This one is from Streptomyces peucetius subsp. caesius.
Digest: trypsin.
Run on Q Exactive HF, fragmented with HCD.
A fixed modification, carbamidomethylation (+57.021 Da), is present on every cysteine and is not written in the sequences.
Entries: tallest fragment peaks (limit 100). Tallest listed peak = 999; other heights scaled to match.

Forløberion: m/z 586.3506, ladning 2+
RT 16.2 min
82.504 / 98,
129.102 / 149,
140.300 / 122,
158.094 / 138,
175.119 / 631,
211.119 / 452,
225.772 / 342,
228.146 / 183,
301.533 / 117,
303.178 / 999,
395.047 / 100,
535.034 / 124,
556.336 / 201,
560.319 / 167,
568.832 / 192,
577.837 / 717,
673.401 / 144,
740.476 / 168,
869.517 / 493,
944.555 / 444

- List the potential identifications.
  ARATVIKEQR (99%)

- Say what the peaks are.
  175.119: y1+, 303.178: y2+, 560.319: y4+, 673.401: y5+, 944.555: y8+, 228.146: b2+, 740.476: b7+, 869.517: b8+, 158.094: y1-NH3+, 211.119: b2-NH3+, 577.837: prec-NH3++

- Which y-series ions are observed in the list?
  y1, y2, y4, y5 and y8.

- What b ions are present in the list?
  b2, b7 and b8.

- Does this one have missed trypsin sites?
  The missed-cleavage count is 2, with no cut after R2 and K7.

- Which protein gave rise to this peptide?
  Superoxide dismutase, Ni (sodN, A0ABY6IBF2), residues 52 to 61.